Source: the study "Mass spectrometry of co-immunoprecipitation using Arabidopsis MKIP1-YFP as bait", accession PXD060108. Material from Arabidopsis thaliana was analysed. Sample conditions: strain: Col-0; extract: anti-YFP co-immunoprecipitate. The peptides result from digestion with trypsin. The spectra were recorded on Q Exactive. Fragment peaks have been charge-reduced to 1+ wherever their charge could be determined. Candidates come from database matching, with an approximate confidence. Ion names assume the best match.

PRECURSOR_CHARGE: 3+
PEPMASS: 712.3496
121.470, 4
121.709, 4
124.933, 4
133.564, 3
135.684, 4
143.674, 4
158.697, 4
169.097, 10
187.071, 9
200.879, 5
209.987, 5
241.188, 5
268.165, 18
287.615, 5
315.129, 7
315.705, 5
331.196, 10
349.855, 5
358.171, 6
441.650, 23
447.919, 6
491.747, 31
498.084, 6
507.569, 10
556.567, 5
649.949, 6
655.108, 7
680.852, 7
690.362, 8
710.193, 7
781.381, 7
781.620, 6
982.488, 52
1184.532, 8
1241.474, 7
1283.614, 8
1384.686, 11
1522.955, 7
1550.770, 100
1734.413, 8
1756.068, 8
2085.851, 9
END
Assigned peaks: y6^2 = 358.171 | y9 +PLG = 982.488 | y9^2 = 491.747 | y12 +VSD = 1283.614 | y15 +PAV = 1550.770 | b2 +GE = 187.071 | b3 +Q = 315.129 | internal PA = 169.097 | internal PAV = 268.165
Match: GEQAAQPAVVSDPLGMHNASR
Conf.: high, 90%
Other possibilities: none close
Modifications: none; Molecular formula: C88H143N29O31S; Mass error: +2.1 ppm; Order not fixed by the main ion series: G1-E2, A4-Q6, P7-V9, V10-D12, P13-G15, M16-R21